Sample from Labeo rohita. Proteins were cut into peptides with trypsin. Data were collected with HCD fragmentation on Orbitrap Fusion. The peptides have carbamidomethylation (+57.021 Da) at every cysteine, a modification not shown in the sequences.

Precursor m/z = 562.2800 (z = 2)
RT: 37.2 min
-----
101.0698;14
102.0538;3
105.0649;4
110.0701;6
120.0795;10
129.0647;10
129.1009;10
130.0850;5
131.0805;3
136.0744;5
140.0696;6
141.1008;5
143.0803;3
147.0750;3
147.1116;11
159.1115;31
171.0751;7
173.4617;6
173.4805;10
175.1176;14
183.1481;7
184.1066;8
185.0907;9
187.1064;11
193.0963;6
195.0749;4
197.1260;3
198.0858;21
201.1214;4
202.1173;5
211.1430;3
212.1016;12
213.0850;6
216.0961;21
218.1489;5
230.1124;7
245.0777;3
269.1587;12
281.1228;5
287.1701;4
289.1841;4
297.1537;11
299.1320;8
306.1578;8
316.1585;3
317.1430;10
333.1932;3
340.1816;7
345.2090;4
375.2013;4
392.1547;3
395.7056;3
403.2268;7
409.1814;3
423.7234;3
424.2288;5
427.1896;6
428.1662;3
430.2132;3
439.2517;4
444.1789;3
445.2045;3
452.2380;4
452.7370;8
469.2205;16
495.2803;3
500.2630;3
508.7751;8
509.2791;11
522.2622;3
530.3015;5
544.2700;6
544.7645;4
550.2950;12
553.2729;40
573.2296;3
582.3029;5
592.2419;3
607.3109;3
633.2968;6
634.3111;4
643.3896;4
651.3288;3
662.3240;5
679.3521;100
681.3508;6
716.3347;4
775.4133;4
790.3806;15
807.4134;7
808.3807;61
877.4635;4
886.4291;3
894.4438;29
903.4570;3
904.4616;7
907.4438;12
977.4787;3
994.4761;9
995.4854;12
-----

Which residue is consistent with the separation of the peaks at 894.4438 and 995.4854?
The separation is 101.0416, consistent with threonine (T) at residue mass 101.0477.

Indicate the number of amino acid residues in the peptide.
A total of 9 residues.

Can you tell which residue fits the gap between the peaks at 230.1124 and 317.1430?
Here the gap is 87.0306, a match for serine (S) with its residue mass of 87.0320.

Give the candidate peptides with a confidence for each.
QTSQPIYMR [0.99]

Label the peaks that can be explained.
{"175.1176": "y1", "306.1578": "y2", "469.2205": "y3", "582.3029": "y4", "679.3521": "y5", "340.1816": "y5++", "807.4134": "y6", "894.4438": "y7", "995.4854": "y8", "230.1124": "b2", "317.1430": "b3", "445.2045": "b4", "662.3240": "y5-NH3", "790.3806": "y6-NH3", "977.4787": "y8-H2O", "212.1016": "b2-H2O", "213.0850": "b2-NH3", "299.1320": "b3-H2O", "427.1896": "b4-H2O", "101.0698": "a1", "202.1173": "a2", "553.2729": "p-H2O++", "136.0744": "imm Y"}
Apparently also in the isolation window: GASVEEFNAAK/2 at m/z 561.78, with b2 129.0647, y1 147.1116, b3 216.0961, y2 218.1489, y3 289.1841, y4 403.2268, y5 550.2950, y7 808.3807, y8 907.4438, y9 994.4761